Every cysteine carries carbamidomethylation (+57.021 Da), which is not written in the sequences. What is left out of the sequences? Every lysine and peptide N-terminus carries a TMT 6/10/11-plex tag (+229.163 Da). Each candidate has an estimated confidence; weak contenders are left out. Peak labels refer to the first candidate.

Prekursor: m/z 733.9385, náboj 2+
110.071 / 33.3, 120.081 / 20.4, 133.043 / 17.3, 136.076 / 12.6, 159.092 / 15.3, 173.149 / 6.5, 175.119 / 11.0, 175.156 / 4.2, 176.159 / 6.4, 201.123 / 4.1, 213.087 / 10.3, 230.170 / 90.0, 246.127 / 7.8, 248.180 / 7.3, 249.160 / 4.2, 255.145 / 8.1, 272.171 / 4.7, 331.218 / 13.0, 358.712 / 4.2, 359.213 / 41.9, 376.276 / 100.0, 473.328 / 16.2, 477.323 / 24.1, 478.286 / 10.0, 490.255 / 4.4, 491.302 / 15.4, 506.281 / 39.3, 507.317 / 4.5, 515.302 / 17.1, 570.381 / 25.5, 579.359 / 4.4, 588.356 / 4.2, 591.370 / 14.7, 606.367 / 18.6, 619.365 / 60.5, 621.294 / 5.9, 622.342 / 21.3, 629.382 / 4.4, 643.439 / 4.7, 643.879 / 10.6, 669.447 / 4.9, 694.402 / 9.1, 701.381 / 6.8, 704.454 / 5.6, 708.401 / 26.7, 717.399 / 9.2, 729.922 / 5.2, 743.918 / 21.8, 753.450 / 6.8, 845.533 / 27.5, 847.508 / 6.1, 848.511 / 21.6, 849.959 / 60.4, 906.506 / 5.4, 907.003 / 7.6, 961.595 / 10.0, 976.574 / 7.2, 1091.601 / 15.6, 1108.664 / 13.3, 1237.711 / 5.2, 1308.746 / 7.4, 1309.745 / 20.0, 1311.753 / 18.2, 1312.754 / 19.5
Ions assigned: 376.276 y(1) +K; 491.302 y(2) +D; 622.342 y(3) +M; 848.511 y(5) +IL; 961.595 y(6) +L; 1108.664 y(7) +F; 359.213 b(1) +E; 506.281 b(2) +F; 619.365 b(3) +L; 845.533 b(5) +IL; 976.574 b(6) +M; 1091.601 b(7) +D; 331.218 a(1); 478.286 a(2); 591.370 a(3); 120.081 imm(F); 230.170 intact tag
Peptide call: EFLILMDK
Confidence: near certain, 99%
Not ruled out: none in contention
PTMs: only the fixed ones | Chemical formula: C63[13C]8H117N11[15N]2O17S | Protein's organism: Mus musculus | Observed mass: 1465.862 Da

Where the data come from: Species sampled: Mus musculus. Experimental condition: strain: C57BL/6N; sex: male and female mixed in TMT set. Digestion was done with trypsin. The fragmentation method was HCD, and the measurements were made on Orbitrap Exploris 240.